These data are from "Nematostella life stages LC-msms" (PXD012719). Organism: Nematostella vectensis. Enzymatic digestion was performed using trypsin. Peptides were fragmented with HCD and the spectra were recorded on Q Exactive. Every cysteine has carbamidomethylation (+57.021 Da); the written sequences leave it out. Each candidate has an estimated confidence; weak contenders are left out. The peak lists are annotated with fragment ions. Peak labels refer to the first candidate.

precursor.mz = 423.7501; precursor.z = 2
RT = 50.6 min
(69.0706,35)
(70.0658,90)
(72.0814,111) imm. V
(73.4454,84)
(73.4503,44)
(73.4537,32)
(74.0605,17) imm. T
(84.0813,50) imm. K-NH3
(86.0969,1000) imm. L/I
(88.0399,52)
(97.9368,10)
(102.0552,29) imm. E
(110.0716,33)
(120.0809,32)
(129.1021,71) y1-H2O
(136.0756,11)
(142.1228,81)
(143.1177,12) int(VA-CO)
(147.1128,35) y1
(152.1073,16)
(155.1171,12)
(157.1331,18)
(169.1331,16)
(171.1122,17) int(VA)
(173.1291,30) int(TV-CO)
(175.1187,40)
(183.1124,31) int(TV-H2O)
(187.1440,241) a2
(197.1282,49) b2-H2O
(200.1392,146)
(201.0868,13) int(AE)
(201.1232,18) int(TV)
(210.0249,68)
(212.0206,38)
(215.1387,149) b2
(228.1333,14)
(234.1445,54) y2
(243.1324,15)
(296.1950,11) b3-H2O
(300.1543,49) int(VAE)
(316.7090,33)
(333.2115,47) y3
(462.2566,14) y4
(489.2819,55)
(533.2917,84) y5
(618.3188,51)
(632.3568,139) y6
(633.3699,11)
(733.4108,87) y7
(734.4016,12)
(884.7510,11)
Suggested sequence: ITVAEVSK
Match probability: 0.99
Intensity explained: 69%; Bond coverage: 7 of 7; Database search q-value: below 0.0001; Protein match: Calponin-homology (CH) domain-containing protein (NEMVEDRAFT_v1g239614, A7RNL3); Protein positions: 1435-1442; Species: Nematostella vectensis